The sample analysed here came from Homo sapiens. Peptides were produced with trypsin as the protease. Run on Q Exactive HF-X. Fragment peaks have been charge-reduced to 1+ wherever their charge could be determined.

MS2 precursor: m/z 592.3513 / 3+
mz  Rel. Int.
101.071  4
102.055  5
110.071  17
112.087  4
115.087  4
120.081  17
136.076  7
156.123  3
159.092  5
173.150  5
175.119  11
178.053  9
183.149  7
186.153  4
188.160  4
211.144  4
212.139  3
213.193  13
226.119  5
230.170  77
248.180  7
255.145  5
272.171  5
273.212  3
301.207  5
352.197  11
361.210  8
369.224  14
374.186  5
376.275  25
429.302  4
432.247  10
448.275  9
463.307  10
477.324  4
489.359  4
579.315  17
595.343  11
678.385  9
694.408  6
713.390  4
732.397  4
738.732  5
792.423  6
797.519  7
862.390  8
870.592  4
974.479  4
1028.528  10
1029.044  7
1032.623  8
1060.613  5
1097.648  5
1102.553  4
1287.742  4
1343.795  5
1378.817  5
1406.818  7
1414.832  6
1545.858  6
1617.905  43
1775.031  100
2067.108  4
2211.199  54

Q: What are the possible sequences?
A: [+229.1629]-MAFVNSVAK[+229.1629]PPR
Probability: 99%

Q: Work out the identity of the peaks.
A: precursor at 1775.031 | cleaved tag at 230.170 | imm(F) at 120.081 | b3 at 579.315 | y3 at 369.224 | y3-17 at 352.197 | y1 at 175.119 | b2 at 432.247 | b4 at 678.385 | b1 at 361.210 | y5 at 797.519 | b9 at 1406.818 | b5 at 792.423 | y11 at 1414.832 | y2-17 at 255.145 | a9 at 1378.817 | y10 at 1343.795 | y2 at 272.171 | imm(R-17) at 112.087